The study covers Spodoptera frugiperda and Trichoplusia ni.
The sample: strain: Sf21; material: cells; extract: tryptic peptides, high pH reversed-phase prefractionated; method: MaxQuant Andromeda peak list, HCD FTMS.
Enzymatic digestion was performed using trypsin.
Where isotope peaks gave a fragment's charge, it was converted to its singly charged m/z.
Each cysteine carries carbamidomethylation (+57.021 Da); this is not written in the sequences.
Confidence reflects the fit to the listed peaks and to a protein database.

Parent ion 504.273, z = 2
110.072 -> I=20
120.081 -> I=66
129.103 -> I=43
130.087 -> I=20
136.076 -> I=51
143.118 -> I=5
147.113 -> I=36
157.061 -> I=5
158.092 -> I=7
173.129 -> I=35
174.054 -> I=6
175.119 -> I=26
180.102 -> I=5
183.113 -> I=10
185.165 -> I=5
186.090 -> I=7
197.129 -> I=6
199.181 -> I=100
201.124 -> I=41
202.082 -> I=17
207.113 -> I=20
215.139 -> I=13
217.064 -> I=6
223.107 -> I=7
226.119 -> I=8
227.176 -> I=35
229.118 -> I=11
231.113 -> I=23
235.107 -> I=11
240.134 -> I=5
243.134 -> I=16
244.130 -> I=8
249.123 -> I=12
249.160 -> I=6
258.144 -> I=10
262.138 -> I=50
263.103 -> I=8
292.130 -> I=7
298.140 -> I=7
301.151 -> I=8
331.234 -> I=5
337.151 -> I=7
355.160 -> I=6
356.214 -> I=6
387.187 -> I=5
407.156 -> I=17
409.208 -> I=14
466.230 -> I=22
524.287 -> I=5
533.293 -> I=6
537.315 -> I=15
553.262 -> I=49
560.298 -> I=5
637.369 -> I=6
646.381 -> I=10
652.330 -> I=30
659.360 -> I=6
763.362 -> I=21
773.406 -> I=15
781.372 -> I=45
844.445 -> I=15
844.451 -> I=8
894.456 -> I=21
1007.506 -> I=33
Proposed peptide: ILEVSGFDK
Chance of being right: 99%
Mods: none
Molecular formula: C46H74N10O15
Monoisotopic mass: 1006.5335 Da
Bonds covered: 8 of 8
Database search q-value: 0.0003
Measured neutral mass: 1006.531 Da
Order not shown by the fragments: none
Assigned peaks:
ion	m/z
a2	199.18
imm F	120.08
y2	262.14
y5	553.26
y7	781.37
y1-H2O	129.10
int. EV-CO	201.12
y1	147.11
b2	227.18
y6	652.33
y4	466.23
y7-H2O	763.36
y8	894.46
y1-NH3	130.09
int. SGFD	407.16
int. LE	243.13
y3	409.21
int. LE-CO	215.14
int. EV	229.12
int. FD-CO	235.11
int. FD	263.10
y2-H2O	244.13
int. SGF	292.13
b3	356.21